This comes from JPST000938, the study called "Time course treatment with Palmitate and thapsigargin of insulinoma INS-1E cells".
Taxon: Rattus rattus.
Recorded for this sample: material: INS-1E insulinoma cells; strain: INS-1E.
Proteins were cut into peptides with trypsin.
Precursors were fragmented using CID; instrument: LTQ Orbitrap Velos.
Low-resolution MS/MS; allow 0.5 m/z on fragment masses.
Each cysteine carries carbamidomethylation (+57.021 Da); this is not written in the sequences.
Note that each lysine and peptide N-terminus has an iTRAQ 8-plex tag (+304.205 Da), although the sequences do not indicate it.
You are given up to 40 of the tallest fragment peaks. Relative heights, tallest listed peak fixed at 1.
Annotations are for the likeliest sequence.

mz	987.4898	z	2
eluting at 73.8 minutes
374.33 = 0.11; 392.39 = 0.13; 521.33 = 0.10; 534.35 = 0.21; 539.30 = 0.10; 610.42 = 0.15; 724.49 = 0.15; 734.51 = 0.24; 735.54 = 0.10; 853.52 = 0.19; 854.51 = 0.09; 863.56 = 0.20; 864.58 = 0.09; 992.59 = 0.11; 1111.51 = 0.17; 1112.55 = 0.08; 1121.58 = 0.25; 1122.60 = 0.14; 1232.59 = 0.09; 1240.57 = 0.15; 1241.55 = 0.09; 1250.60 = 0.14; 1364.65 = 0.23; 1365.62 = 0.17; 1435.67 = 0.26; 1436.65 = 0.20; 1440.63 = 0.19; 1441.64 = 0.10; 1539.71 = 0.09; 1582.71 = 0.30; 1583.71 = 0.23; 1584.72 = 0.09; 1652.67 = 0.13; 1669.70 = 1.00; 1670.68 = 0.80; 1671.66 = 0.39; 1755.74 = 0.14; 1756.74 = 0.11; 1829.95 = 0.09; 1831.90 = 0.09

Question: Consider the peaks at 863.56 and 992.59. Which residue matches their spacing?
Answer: The gap comes to 129.03. The residue that fits is glutamate (E), residue mass 129.04.

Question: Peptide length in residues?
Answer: The peptide is 14 residues long.

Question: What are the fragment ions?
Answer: 534.35 -> y4; 734.51 -> y6; 863.56 -> y7; 992.59 -> y8; 1121.58 -> y9; 1250.60 -> y10; 1364.65 -> y11; 1435.67 -> y12; 1582.71 -> y13; 392.39 -> b1; 539.30 -> b2; 610.42 -> b3; 724.49 -> b4; 853.52 -> b5; 1111.51 -> b7; 1240.57 -> b8; 1440.63 -> b10; 1539.71 -> b11; 1232.59 -> y10-H2O; 521.33 -> b2-H2O; 1669.70 -> b12-NH3; 735.54 -> y6 iso1; 854.51 -> b5 iso1; 864.58 -> y7 iso1; 1112.55 -> b7 iso1; 1122.60 -> y9 iso1; 1241.55 -> b8 iso1; 1365.62 -> y11 iso1; 1436.65 -> y12 iso1; 1441.64 -> b10 iso1; 1583.71 -> y13 iso1; 1670.68 -> b12-NH3 iso1

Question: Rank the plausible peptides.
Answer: SFANEEEEAEVFLR, probability 99%

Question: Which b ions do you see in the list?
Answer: b1, b2, b3, b4, b5, b7, b8, b10 and b11.

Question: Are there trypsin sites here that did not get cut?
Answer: The peptide contains none.

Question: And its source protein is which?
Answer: ABC-type oligopeptide transporter ABCB9 (Abcb9, Q9QYJ4, Rattus norvegicus), residues 376 to 389.

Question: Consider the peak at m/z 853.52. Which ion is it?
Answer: m/z 853.52 is identified as b5, representing the first 5 residues (SFANE), charge 1+.